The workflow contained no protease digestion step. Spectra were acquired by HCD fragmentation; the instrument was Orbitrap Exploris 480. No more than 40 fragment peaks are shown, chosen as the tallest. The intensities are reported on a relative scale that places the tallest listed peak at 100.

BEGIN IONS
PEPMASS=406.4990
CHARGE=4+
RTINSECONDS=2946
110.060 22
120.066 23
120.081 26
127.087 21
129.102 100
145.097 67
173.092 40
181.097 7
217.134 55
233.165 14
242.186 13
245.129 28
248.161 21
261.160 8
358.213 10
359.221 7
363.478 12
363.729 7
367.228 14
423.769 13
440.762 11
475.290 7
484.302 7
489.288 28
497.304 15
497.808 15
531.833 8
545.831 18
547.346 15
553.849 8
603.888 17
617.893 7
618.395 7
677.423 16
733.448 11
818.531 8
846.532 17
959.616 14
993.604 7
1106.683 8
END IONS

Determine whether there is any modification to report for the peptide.
No reportable modification.

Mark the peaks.
y1 +T at 120.066; y2 +K at 248.161; y8++ at 497.808; y9++ +V at 547.346; y10++ +L at 603.888; y11++ +F at 677.423; y12+++ +P at 484.302; y12++++ at 363.478; b2 +AT at 173.092; a2 at 145.097; int(PFL) at 358.213; Imm-F at 120.081; y12++++ iso1 at 363.729

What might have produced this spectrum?
ATPFLVVRHQLLKT
Reliability: 0.99